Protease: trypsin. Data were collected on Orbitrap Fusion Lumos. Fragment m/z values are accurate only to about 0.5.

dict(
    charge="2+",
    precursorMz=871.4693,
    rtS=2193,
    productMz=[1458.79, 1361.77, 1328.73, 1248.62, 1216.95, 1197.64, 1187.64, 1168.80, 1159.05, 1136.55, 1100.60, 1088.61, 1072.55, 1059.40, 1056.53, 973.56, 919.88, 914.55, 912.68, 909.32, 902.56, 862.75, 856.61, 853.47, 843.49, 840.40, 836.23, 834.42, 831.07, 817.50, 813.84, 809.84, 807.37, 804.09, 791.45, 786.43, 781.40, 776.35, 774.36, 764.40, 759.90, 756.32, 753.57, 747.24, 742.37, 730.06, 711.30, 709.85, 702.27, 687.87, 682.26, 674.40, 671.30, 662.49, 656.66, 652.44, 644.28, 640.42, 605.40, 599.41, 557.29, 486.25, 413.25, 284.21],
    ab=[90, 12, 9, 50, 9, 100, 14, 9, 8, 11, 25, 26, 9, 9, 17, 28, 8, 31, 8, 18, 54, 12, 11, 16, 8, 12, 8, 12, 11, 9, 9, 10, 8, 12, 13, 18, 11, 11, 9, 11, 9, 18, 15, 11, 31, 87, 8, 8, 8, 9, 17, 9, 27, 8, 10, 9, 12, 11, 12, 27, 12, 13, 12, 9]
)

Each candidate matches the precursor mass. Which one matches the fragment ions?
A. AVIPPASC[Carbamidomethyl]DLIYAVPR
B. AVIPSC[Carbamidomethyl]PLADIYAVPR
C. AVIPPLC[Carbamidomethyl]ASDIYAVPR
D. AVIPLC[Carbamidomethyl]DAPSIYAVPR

D
A count of matched b and y ions gives 8 for A, 8 for B, 8 for C and 12 for D.

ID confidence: 99%
Peak identities:
  284.21 b3
  605.40 y5
  730.06 y13++
  786.43 y14++
  836.23 y15++
  840.40 b8
  862.75 precursor-H2O++
  902.56 y8
  973.56 y9
  1088.61 y10
  1248.62 y11
  1361.77 y12
  1458.79 y13